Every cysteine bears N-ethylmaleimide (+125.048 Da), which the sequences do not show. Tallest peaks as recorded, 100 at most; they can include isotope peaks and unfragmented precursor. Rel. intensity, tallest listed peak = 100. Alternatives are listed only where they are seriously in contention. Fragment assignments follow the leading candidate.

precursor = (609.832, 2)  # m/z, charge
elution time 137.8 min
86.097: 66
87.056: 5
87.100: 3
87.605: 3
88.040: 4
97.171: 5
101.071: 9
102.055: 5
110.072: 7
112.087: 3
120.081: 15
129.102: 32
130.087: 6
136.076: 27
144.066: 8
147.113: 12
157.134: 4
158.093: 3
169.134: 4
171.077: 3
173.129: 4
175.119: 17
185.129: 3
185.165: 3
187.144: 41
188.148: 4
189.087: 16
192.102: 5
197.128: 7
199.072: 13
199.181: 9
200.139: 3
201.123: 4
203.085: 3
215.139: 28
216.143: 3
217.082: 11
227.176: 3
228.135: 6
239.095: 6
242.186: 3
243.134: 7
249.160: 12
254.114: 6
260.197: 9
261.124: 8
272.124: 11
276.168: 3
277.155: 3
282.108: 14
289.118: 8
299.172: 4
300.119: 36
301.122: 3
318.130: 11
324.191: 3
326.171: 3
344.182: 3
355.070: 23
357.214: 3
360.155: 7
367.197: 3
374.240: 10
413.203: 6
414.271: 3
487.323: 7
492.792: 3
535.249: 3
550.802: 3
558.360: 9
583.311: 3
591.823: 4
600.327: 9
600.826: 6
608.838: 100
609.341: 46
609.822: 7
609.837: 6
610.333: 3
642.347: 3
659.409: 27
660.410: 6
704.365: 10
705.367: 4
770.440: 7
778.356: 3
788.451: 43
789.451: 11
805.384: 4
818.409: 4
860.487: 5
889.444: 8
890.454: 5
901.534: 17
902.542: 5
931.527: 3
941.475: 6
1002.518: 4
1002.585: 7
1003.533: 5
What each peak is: 86.097 [L/I immonium], 87.056 [N immonium], 87.100 [L/I immonium 13C], 88.040 [a1], 102.055 [E immonium], 129.102 [y1-H2O], 130.087 [y1-NH3], 147.113 [y1], 157.134 [int. AL-CO], 185.129 [int. AL], 187.144 [int. TL-CO], 188.148 [int. TL-CO 13C], 189.087 [a2], 197.128 [int. TL-H2O], 199.072 [b2-H2O], 200.139 [int. LN-CO], 215.139 [int. TL], 216.143 [int. TL 13C], 217.082 [b2], 228.135 [int. LN], 242.186 [y2-H2O], 243.134 [int. LE], 260.197 [y2], 299.172 [int. ALN], 300.119 [b3-H2O], 301.122 [b3-H2O 13C], 318.130 [b3], 326.171 [int. TLE-H2O], 344.182 [int. TLE], 357.214 [y3-NH3], 374.240 [y3], 413.203 [b4-H2O], 487.323 [y4], 492.792 [y9-H2O++], 558.360 [y5], 609.837 [parent++], 659.409 [y6], 660.410 [y6 13C], 770.440 [y7-H2O], 788.451 [y7], 789.451 [y7 13C], 901.534 [y8], 902.542 [y8 13C], 1002.585 [y9]
Leading candidate: DTTLETALNIK, probability 99%
Molecular formula: C52H91N13O20
Backbone bonds with an ion: 9 of 10
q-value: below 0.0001
Protein match: ATP-dependent helicase brm (brm, P25439)
Residues: 468-478
Taxon: Drosophila melanogaster
Observed mass: 1217.649 Da
Order not fixed by the main ion series: D1-T2

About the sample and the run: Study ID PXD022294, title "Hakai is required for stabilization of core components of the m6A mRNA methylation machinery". organism=Drosophila melanogaster. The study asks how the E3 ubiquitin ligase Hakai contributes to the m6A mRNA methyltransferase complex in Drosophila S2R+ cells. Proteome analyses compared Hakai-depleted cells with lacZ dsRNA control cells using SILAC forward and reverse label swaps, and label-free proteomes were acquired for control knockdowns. Experimental condition: strain: S2R+; material: cells; genotype: control knockdown (lacZ dsRNA). The digestion used trypsin. The fragmentation method was HCD, and the measurements were made on Q Exactive Plus.